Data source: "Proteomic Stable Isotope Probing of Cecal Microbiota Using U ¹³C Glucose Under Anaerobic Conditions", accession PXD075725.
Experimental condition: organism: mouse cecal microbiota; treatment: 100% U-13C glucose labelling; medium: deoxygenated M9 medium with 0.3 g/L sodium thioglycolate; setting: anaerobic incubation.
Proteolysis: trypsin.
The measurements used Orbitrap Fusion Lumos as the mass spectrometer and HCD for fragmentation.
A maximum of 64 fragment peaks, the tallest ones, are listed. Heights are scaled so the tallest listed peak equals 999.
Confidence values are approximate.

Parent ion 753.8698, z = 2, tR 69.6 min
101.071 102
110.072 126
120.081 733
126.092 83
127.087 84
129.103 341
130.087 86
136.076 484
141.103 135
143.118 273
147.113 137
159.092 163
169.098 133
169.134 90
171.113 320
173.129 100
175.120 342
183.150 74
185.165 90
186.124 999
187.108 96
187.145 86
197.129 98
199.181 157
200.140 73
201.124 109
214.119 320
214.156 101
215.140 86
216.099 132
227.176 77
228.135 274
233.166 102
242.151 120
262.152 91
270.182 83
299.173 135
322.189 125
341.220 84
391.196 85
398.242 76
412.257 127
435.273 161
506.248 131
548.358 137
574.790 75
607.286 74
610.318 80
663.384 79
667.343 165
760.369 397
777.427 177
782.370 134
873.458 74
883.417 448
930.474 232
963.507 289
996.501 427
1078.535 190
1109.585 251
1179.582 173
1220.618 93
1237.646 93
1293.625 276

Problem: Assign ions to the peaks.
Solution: 175.120 (y1+), 322.189 (y2+), 435.273 (y3+), 548.358 (y4+), 663.384 (y5+), 777.427 (y6+), 963.507 (y7+), 1078.535 (y8+), 1179.582 (y9+), 1293.625 (y10+), 214.119 (b2+), 186.124 (a2+), 120.081 (immonium F), 159.092 (immonium W)

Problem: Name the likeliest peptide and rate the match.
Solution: NVNTDWNDILFR
Posterior probability: 99%

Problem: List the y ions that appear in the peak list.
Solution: y1, y2, y3, y4, y5, y6, y7, y8, y9 and y10.